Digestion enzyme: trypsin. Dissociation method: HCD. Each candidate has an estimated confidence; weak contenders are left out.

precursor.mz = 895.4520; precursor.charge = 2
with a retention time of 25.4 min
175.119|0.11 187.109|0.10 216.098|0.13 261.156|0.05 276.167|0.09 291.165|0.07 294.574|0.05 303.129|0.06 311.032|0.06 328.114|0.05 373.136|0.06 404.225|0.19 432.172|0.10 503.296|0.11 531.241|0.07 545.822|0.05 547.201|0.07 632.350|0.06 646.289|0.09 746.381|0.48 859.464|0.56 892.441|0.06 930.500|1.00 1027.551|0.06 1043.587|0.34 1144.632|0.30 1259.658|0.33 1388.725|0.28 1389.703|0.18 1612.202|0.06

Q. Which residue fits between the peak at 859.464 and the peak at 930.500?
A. The gap amounts to 71.036; the matching residue is alanine (A) at residue mass 71.037.

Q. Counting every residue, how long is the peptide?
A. Residue count: 16.

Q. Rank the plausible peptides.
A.
1) VSSQEDTLALNEVQTR	99%

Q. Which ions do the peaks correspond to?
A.
mz,ion
175.119,y1
187.109,b2
216.098,internal SQ
276.167,y2
303.129,internal SSQ
373.136,internal QED
404.225,y3
432.172,internal SSQE
503.296,y4
531.241,b5
746.381,y6
859.464,y7
930.500,y8
1043.587,y9
1144.632,y10
1259.658,y11

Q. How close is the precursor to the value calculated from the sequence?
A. Theoretical m/z = 895.4500, thus error = +2.3 ppm.

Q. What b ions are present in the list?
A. b2 and b5.